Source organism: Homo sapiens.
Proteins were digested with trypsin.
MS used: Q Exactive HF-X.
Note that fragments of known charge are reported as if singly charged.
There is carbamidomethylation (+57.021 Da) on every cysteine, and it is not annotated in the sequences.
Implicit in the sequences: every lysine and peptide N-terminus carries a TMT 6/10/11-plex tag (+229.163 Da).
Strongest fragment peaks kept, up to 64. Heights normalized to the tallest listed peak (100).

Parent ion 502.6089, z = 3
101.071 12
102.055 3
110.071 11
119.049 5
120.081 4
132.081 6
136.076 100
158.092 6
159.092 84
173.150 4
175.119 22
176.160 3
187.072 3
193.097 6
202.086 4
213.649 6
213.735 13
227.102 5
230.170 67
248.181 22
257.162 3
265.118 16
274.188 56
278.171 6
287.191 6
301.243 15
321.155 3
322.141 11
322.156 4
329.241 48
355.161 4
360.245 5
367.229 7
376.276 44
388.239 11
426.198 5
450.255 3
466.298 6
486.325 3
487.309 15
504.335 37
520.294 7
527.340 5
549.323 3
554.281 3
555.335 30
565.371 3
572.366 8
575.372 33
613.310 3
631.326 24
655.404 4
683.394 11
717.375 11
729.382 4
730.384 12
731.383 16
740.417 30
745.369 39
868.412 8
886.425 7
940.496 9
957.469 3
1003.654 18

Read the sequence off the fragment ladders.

With a charge of 3+, the precursor at m/z 502.6089 amounts to 1504.805 Da as a neutral molecule.

y ladder as read from the C-terminus, with water plus a proton (19.018) as the base:
y1 376.276: +357.258 = K(+229.16)
y2 504.335: +128.059 = Q
y3 575.372: +71.037 = A
From the last y ion up to MH+: 930.44 = a gap of unknown composition

b series from the N-terminal end, starting value H+ (1.007):
b1 287.191: +286.184 = G with the terminal +229.16
b2 388.239: +101.048 = T
b4 631.326: +243.087 = maybe D + Q, or E + N, or G + W; order not shown
b5 745.369: +114.043 = N

The complement of y 575.372 lies 186.08 from b 745.369: W

From these steps alone: GT[gap 243.087]NWAQK.

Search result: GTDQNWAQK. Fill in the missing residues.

- DQ: calculated 243.086, observed 243.087
Whole peptide: calculated 1504.804 Da, measured 1504.805.

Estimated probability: 99%
Ion assignments: 376.276 = y1, 504.335 = y2, 575.372 = y3, 287.191 = b1, 388.239 = b2, 631.326 = b4, 745.369 = b5, 486.325 = y2-H2O, 487.309 = y2-NH3, 613.310 = b4-H2O, 360.245 = a2, 717.375 = a5, 101.071 = Imm-Q, 159.092 = Imm-W, 230.170 = intact tag